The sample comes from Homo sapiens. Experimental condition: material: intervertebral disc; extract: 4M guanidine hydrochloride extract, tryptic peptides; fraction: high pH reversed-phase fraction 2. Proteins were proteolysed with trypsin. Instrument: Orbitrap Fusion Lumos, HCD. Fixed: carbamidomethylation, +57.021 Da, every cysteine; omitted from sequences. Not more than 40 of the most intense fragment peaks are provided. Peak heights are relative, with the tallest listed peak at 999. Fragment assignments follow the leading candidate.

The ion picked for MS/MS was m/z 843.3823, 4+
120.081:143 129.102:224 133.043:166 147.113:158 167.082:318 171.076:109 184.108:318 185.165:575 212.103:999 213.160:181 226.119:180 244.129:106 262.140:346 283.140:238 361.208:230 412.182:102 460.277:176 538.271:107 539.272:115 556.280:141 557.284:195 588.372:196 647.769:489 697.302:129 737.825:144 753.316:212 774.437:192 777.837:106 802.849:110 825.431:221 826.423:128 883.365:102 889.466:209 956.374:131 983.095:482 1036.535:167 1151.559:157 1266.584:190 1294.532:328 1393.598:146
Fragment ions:
147.113 y1 +K
262.140 y2 +D
361.208 y3 +V
460.277 y4 +V
588.372 y5 +K
774.437 y7 +AD
889.466 y8 +D
1036.535 y9 +F
1151.559 y10 +D
1266.584 y11 +D
777.837 y13^2+ +CQ
983.095 y27^3+
213.160 b2 +LV
129.102 y1-H2O
244.129 y2-H2O
185.165 a2
184.108 PN-CO internal
212.103 PN internal
283.140 PGQ internal
412.182 PGQE internal
120.081 F immonium
133.043 C(cam) immonium
Top candidate: LVPNPGQEDAD[-18.0106]RDGVGDVCQDDFDADKVVDK - 0.10; else LVPNPGQEDADRD[-18.0106]GVGDVCQDDFDADKVVDK - 0.10; else LVPNPGQED[-18.0106]ADRDGVGDVCQDDFDADKVVDK - 0.10; else LVPNPGQEDADRDGVGD[-18.0106]VCQDDFDADKVVDK - 0.10
Neutral mass: 3369.500 Da